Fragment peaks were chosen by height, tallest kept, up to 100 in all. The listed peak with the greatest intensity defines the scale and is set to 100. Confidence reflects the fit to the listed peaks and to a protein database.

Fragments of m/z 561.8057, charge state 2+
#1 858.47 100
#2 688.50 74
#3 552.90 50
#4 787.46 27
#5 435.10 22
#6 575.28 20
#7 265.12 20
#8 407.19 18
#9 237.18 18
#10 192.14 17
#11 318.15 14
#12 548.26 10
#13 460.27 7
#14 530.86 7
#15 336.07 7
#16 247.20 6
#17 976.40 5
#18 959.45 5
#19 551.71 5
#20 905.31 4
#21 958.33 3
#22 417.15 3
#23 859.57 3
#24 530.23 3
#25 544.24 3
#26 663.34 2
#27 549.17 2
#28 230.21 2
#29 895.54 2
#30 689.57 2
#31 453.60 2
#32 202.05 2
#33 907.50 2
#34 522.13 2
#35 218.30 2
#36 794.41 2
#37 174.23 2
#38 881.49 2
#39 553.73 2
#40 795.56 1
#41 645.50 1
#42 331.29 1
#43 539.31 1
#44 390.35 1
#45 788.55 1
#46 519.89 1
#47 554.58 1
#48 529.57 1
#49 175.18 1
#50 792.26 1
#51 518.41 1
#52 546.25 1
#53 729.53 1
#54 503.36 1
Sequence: YTAVIDELAK
Conf.: 99%
PTMs: none | Mass error: +0.0 ppm | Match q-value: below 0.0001 | Precursor neutral mass: 1121.597 Da | Residues whose order the peaks leave open: Y1-T2, E7-L8
Fragment assignments:
a2	237.18
b2-H2O	247.20
b2	265.12
b3-H2O	318.15
b3	336.07
a4	407.19
b4-H2O	417.15
b4	435.10
y4	460.27
b5-H2O	530.23
b5	548.26
b5 M+1	549.17
prec-H2O²⁺	552.90
y5	575.28
b6	663.34
y6	688.50
y6 M+1	689.57
y7	787.46
y7 M+1	788.55
y8	858.47
y8 M+1	859.57
b8	905.31
b9-H2O	958.33
b9	976.40

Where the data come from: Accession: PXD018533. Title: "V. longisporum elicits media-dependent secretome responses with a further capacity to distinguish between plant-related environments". Biological source: Verticillium longisporum. Sample details: strain: Vl43; material: culture supernatant (exoproteome); medium: simulated xylem medium; time: 4 days in test medium after 4 days pre-culture. Enzyme: trypsin. Instrument: LTQ Orbitrap Velos; fragmentation: CID. Expect fragment mass errors of up to 0.5 m/z.